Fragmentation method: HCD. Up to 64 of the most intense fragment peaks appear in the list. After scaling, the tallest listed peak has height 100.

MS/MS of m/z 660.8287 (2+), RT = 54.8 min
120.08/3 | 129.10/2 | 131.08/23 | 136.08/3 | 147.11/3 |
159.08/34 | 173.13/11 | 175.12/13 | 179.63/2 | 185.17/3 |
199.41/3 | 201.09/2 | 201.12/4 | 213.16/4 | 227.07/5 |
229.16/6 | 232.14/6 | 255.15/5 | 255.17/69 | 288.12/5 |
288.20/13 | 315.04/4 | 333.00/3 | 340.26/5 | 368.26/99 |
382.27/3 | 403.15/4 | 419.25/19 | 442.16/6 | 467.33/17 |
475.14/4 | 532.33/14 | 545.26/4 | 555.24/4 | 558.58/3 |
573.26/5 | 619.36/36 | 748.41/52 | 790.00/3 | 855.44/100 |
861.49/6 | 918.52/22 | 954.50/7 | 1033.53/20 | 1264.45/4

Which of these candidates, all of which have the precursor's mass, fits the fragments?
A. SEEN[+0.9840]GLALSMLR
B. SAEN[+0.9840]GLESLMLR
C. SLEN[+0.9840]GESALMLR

Option B. Ion matches (b and y): 4 for A, 13 for B and 5 for C.

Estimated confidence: 99%
Fragment matches:
131.08  a2+
159.08  b2+
173.13  SL-CO internal
175.12  y1+
201.09  AE internal
201.12  SL internal
288.12  b3+
288.20  y2+
403.15  b4+
419.25  y3+
442.16  b5-H2O+
532.33  y4+
545.26  a6+
555.24  b6-H2O+
573.26  b6+
619.36  y5+
748.41  y6+
861.49  y7+
918.52  y8+
1033.53  y9+